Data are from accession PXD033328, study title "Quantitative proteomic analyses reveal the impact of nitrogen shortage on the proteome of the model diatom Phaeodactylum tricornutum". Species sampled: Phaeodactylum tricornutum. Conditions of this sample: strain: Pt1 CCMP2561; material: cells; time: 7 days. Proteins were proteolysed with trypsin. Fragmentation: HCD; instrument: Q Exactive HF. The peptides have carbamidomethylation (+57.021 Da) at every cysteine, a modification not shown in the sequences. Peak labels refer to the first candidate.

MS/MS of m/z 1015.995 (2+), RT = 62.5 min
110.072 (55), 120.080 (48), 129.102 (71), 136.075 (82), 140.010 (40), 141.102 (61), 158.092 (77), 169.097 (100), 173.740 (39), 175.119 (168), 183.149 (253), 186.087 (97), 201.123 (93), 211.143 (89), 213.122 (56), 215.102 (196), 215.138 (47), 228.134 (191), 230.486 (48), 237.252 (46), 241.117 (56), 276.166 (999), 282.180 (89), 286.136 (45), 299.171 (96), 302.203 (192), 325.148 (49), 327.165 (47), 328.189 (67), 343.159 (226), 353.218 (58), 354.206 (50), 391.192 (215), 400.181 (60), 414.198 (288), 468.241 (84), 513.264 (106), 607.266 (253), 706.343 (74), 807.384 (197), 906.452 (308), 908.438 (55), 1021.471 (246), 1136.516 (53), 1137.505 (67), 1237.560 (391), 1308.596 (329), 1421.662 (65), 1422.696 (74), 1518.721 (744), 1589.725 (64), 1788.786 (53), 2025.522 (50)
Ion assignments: y1+ +R (175.119) | y2+ +T (276.166) | y3+ +D (391.192) | y5+ +TD (607.266) | y6+ +V (706.343) | y7+ +T (807.384) | y8+ +V (906.452) | y9+ +D (1021.471) | y10+ +D (1136.516) | y11+ +T (1237.560) | y12+ +A (1308.596) | y13+ +L (1421.662) | y14+ +P (1518.721) | b2+ +VD (215.102) | b3+ +L (328.189) | b5+ +NA (513.264) | y1-NH3+ (158.092) | internal-AP-CO (141.102) | internal-AP (169.097) | internal-PL-CO (183.149) | internal-NA (186.087) | internal-VT (201.123) | internal-PL (211.143) | internal-LN (228.134) | internal-APL (282.180) | internal-LNA (299.171) | internal-DLN (343.159) | internal-APLA (353.218) | internal-DLNA (414.198)
Putative peptide: VDLNAPLATDDVTVTDDTR, secure
PTMs: none | Formula: C84H139N23O35 | Theoretical neutral mass: 2029.9804 Da | Share of listed intensity explained: 81% | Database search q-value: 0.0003 | Source protein: Phosphoglycerate kinase (PGK2, Q9LLY5) | Stretches of unproven order: V1-D2, N4-A5, T15-D16